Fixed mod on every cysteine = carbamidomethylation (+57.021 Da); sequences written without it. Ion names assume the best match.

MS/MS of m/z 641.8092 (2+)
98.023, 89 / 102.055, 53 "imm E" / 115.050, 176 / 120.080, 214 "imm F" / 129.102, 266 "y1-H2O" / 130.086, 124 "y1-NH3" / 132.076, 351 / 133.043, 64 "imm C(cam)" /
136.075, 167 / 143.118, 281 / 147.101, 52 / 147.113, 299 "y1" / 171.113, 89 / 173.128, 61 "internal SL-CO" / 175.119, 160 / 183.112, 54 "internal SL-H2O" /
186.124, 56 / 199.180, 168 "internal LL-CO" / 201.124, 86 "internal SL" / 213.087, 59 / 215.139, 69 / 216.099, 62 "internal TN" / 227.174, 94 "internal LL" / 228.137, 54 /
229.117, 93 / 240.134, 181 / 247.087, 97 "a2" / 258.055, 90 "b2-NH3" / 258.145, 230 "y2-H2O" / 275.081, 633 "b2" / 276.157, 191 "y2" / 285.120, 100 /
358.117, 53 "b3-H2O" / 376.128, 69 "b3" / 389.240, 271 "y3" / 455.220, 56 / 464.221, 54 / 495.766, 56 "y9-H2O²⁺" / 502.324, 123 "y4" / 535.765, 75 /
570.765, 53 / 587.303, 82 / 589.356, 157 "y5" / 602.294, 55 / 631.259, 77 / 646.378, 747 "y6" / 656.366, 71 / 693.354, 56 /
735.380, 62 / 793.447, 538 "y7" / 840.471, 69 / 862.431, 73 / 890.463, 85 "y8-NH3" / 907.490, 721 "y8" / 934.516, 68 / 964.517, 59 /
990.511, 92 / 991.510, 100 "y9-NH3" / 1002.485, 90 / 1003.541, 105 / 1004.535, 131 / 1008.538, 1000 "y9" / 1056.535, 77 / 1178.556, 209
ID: NCTNFGSLLEK
Probability correct: 99%
Mods: only the fixed ones
Theoretical neutral mass: 1281.6023 Da
Precursor error: +1.2 ppm
Explained intensity: 65%
Cleavages seen: 9 of 10
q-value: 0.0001
Protein: Uncharacterized protein (KIW84_045338, A0A9D4XKH6)
Neutral mass: 1281.604 Da
Order not shown by the fragments: N1-C2

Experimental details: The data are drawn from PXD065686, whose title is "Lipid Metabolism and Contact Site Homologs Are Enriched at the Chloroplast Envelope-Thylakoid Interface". This one is from Lathyrus oleraceus. Experimental condition: material: chloroplast membrane fraction; extract: sucrose gradient membrane fraction, in-gel tryptic digest. Proteolysis: trypsin. The peptides were measured on Orbitrap Eclipse.